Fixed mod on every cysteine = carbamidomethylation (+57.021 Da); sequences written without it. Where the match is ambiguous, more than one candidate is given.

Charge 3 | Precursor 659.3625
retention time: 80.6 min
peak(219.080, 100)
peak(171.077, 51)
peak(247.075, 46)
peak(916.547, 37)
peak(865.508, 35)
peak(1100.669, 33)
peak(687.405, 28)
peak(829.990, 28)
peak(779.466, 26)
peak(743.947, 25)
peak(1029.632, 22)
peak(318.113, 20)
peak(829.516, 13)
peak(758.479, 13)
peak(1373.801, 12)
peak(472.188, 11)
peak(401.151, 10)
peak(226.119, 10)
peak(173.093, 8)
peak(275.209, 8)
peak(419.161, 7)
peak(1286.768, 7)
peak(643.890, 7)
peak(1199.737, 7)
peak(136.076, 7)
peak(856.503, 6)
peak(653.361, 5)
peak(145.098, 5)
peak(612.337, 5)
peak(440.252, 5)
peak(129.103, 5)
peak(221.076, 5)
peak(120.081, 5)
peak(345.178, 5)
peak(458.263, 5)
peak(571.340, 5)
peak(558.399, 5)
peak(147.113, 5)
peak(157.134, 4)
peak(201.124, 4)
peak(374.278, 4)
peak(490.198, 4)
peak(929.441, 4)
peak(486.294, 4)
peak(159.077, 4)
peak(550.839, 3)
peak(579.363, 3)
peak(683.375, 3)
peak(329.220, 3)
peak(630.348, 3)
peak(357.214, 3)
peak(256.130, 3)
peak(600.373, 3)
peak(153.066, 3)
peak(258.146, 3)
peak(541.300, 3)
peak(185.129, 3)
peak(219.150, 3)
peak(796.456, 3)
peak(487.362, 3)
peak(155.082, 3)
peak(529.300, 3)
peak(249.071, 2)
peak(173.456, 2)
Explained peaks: y1 +K 147.113, y2 +K 275.209, y3 +V 374.278, y4 +L 487.362, y5 +A 558.399, y7 +AE 758.479, y8 +A 829.516, y9 +S 916.547, y10 +L 1029.632, y11 +A 1100.669, y11(2+) 550.839, y12 +V 1199.737, y12(2+) 600.373, y13 +S 1286.768, y13(2+) 643.890, y14 +S 1373.801, y14(2+) 687.405, y15(2+) +I 743.947, y16(2+) +A 779.466, y17(2+) +T 829.990, y18(2+) +A 865.508, b2 +DM 247.075, b3 +A 318.113, b4 +T 419.161, b5 +A 490.198, y1-H2O 129.103, y18-H2O(2+) 856.503, b4-H2O 401.151, b5-H2O 472.188, b10-H2O 929.441, a2 219.080, precursor-H2O(3+) 653.361, AT-CO internal 145.098, AT-H2O internal 155.082, AI-CO internal 157.134, SA internal 159.077, AT internal 173.093, AI internal 185.129, IS internal 201.124, SVA internal 258.146, SSVA internal 345.178, ATAI internal 357.214
Rank 1: DMATAISSVALSAAEALVKK
Probability correct: 0.99
Not ruled out: n/a
Modified residues: none
Monoisotopic mass: 1975.0660 Da
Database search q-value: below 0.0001
Stretches of unproven order: D1-M2, A14-E15

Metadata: Recorded for this sample: organism: mouse cecal microbiota; treatment: 100% U-13C glucose labelling; medium: deoxygenated M9 medium with 0.3 g/L sodium thioglycolate; setting: anaerobic incubation. The protein sample was treated with trypsin for digestion. Fragmentation was carried out by HCD, with Orbitrap Fusion Lumos as the instrument.